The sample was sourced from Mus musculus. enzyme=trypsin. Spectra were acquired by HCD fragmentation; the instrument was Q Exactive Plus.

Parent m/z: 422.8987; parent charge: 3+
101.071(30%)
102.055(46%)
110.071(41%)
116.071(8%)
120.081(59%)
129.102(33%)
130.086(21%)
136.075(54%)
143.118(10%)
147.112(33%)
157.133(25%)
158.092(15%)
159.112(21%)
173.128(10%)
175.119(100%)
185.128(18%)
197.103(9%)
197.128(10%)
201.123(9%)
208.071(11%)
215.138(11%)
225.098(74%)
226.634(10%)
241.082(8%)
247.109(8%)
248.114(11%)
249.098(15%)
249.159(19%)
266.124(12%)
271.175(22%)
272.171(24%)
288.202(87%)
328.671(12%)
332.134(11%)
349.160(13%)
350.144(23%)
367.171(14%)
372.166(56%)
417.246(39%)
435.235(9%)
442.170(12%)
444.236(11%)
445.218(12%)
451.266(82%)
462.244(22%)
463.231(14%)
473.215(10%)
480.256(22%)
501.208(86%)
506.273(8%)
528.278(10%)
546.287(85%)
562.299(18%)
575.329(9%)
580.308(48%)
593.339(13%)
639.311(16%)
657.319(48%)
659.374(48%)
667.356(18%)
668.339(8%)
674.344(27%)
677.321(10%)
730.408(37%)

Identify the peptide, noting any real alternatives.
- QHTLLQEELR: 99%

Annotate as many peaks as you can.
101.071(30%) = a1+
102.055(46%) = imm(E)
110.071(41%) = imm(H)
116.071(8%) = none
120.081(59%) = none
129.102(33%) = none
130.086(21%) = none
136.075(54%) = none
143.118(10%) = none
147.112(33%) = none
157.133(25%) = none
158.092(15%) = y1-NH3+
159.112(21%) = none
173.128(10%) = none
175.119(100%) = y1+
185.128(18%) = none
197.103(9%) = none
197.128(10%) = none
201.123(9%) = none
208.071(11%) = none
215.138(11%) = none
225.098(74%) = none
226.634(10%) = none
241.082(8%) = none
247.109(8%) = none
248.114(11%) = b2-H2O+
249.098(15%) = b2-NH3+
249.159(19%) = none
266.124(12%) = b2+
271.175(22%) = y2-NH3+
272.171(24%) = none
288.202(87%) = y2+
328.671(12%) = y5-H2O++
332.134(11%) = none
349.160(13%) = b3-H2O+
350.144(23%) = b3-NH3+
367.171(14%) = b3+
372.166(56%) = none
417.246(39%) = y3+
435.235(9%) = none
442.170(12%) = none
444.236(11%) = none
445.218(12%) = none
451.266(82%) = none
462.244(22%) = b4-H2O+
463.231(14%) = b4-NH3+
473.215(10%) = none
480.256(22%) = b4+
501.208(86%) = none
506.273(8%) = none
528.278(10%) = y4-H2O+
546.287(85%) = y4+
562.299(18%) = none
575.329(9%) = b5-H2O+
580.308(48%) = none
593.339(13%) = b5+
639.311(16%) = none
657.319(48%) = y5-NH3+
659.374(48%) = none
667.356(18%) = none
668.339(8%) = none
674.344(27%) = y5+
677.321(10%) = none
730.408(37%) = none

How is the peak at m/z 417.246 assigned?
You are looking at y3+ at m/z 417.246, which corresponds to the last 3 residues (ELR), charge 1+.

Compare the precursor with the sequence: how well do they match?
The theoretical m/z is 422.8982, which gives an error of +1.2 ppm.

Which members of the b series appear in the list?
b2, b3, b4 and b5.

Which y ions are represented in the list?
y1, y2, y3, y4 and y5.